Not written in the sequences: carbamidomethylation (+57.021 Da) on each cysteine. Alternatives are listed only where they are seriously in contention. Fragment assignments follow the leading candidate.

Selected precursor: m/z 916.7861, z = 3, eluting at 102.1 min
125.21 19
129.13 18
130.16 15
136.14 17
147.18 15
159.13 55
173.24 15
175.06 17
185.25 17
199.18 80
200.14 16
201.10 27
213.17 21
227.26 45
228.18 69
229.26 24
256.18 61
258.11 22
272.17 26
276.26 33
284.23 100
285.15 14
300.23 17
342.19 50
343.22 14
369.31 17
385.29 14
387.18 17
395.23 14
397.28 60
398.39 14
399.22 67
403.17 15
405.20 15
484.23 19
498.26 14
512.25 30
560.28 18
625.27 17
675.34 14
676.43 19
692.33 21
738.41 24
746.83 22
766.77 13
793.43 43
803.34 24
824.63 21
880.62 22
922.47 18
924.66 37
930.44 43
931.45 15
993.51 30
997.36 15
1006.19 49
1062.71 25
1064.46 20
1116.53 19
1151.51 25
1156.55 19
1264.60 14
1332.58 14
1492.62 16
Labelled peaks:
147.18	y_1 +K
276.26	y_2 +E
405.20	y_3 +E
692.33	y_6 +SSL
793.43	y_7 +T
397.28	y_7^2
930.44	y_8 +H
1116.53	y_9 +W
1332.58	y_11 +SE
766.77	y_13^2 +SL
824.63	y_14^2 +D
924.66	y_16^2 +SI
1006.19	y_17^2 +Y
1062.71	y_18^2 +L
803.34	y_20^3 +PW
227.26	b_2 +IL
342.19	b_3 +D
625.27	b_5 +PW
738.41	b_6 +L
129.13	y_1-18
258.11	y_2-18
387.18	y_3-18
675.34	y_6-17
199.18	a_2
136.14	imm Y
159.13	imm W
931.45	y_8+i
Candidates:
#1 ILDPWLYSIDSLSEWHTSSLEEK (secure)
Modifications: none
Theoretical neutral mass: 2747.3330 Da
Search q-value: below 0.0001
Protein match: UvsX protein (SPN3US_0216, G5DEV9)
Position in protein: 172-194
Species: Salmonella phage
Residues the ladder does not order: P4-W5, S8-I9, S11-L12, S13-E14, S18-L20

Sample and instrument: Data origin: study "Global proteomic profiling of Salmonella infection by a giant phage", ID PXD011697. Material from Salmonella phage SPN3US was analysed. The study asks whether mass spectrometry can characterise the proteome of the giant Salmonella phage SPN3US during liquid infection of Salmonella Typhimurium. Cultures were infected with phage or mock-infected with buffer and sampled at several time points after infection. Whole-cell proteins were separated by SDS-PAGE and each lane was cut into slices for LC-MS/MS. Experimental condition: material: cells; medium: M9CA medium with glucose. Peptides were produced with trypsin as the protease. The instrument in this experiment was Orbitrap Fusion Lumos. Expect fragment mass errors of up to 0.5 m/z.